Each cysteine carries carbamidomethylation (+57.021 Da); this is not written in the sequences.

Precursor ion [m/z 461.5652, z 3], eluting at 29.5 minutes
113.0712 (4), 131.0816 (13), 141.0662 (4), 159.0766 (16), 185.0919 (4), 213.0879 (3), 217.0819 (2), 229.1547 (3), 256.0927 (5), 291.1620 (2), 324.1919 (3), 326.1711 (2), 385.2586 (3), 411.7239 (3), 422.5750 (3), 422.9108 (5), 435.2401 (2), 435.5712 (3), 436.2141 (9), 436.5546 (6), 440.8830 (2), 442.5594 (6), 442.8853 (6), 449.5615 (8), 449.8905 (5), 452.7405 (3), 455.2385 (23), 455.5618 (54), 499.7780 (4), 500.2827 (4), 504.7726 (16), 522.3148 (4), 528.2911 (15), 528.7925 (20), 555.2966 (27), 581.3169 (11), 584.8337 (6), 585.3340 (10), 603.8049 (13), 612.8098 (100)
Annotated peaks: {"229.15": "y2", "385.26": "y3", "522.31": "y4", "411.72": "y6^2", "455.24": "y7^2", "504.77": "y8^2", "555.30": "y9^2", "612.81": "y10^2", "442.56": "y11^3", "159.08": "b2", "603.80": "y10-18^2", "141.07": "b2-18", "256.09": "b3-18", "131.08": "a2", "455.56": "prec-18^3", "217.08": "int TD"}
Call: GTDTVSNWHRPL - 0.99
Modified residues: none
Calculated mass: 1381.6739 Da
Mass error: -0.1 ppm
Backbone bonds with an ion: 9 of 11
Observed mass: 1381.674 Da

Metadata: Fragmented using HCD. Material: synthetic peptides.